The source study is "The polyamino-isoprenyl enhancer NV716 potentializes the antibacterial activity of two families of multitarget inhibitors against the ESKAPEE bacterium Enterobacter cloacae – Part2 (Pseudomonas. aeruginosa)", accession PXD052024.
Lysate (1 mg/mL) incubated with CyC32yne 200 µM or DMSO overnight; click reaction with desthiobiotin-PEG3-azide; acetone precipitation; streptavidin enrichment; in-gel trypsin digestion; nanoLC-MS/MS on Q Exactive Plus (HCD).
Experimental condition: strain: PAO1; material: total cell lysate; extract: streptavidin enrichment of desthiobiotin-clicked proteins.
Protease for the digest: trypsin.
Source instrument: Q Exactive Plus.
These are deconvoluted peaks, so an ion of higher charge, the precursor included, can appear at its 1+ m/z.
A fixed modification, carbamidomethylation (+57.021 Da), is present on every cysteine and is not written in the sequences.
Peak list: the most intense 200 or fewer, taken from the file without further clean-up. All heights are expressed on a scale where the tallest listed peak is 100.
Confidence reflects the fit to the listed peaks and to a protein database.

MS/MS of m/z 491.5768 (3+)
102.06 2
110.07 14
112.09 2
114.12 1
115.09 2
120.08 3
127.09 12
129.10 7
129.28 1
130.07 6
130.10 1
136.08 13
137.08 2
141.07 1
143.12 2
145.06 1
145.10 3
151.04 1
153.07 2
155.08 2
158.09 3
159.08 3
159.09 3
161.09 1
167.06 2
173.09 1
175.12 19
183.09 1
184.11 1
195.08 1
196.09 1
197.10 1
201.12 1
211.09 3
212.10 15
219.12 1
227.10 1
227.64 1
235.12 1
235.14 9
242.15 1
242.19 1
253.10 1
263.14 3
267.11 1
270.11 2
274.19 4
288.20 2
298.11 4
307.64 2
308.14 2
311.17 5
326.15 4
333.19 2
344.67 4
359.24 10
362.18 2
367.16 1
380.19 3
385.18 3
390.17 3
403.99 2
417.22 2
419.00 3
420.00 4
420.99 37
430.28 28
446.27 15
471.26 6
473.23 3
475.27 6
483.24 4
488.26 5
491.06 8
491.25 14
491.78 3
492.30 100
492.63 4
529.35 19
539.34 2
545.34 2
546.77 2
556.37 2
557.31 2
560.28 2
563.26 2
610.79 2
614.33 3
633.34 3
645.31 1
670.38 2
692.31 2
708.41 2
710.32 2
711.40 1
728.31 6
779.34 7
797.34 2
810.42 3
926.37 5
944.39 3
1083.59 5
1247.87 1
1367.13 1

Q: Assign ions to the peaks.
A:
  175.12 y1
  288.20 y2
  359.24 y3
  430.28 y4
  529.35 y5
  326.15 b3
  212.10 b4²⁺
  710.32 b7
  797.34 b8
  944.39 b9
  158.09 y1-NH3
  488.26 y9-H2O²⁺
  1083.59 y11-CH4SO
  308.14 b3-H2O
  563.26 b6-H2O
  692.31 b7-H2O
  779.34 b8-H2O
  390.17 b8-H2O²⁺
  926.37 b9-H2O
  161.09 a2
  242.15 internal VAA
  385.18 internal PGTE
  102.06 imm. E
  110.07 imm. H
  112.09 imm. R-NH3

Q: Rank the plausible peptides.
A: TSHPGTESM[Oxidation]VAALR (0.99)

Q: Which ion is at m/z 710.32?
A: For m/z 710.32, the assignment is b7: the first 7 residues (TSHPGTE), charge 1+.

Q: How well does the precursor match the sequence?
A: A theoretical m/z of 491.5769 puts the error at -0.2 ppm.

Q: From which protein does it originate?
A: 2-oxoglutarate carboxylase large subunit (cfiA, A0A072ZGL4), residues 243 to 256 (not unique: other genes encoding it, 3).

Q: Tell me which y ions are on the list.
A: y1, y2, y3, y4 and y5.